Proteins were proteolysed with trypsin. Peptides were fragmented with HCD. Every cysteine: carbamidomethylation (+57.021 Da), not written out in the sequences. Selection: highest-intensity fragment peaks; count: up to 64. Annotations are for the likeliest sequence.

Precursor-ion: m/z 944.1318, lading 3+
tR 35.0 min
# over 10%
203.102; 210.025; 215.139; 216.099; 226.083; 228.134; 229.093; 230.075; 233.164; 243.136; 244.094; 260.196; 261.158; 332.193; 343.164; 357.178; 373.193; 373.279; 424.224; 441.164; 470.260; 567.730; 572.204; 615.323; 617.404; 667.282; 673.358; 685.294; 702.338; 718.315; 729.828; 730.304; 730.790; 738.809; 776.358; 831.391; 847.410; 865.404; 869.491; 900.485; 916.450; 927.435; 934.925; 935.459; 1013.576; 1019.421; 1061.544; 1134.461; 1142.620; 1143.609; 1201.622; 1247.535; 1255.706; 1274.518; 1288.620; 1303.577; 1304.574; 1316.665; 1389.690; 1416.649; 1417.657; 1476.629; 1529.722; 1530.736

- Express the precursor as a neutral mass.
  2829.374 Da. Working: subtract the proton mass 1.00728 from the m/z, then multiply by 3.

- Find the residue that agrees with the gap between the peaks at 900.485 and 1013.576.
  The spacing comes out at 113.091. That corresponds to leucine or isoleucine (L/I), residue mass 113.084.

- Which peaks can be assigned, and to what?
  203.102 b2, 261.158 y2, 332.193 y3, 343.164 internal-DLN, 357.178 internal-EIN, 470.260 internal-IEIN, 567.730 b10^2, 673.358 y6, 730.304 b13-NH3^2, 738.809 b13^2, 900.485 y8, 1013.576 y9, 1019.421 b9, 1134.461 b10, 1142.620 y10, 1247.535 b11, 1255.706 y11, 1476.629 b13

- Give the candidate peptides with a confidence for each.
  TTNDKSENEDLNDVIEININNIANK [0.99]

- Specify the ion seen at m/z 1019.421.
  That's b9 at m/z 1019.421, in other words the first 9 residues (TTNDKSENE), charge 1+.

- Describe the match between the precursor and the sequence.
  The error is +3.8 ppm, given a calculated m/z of 944.1282.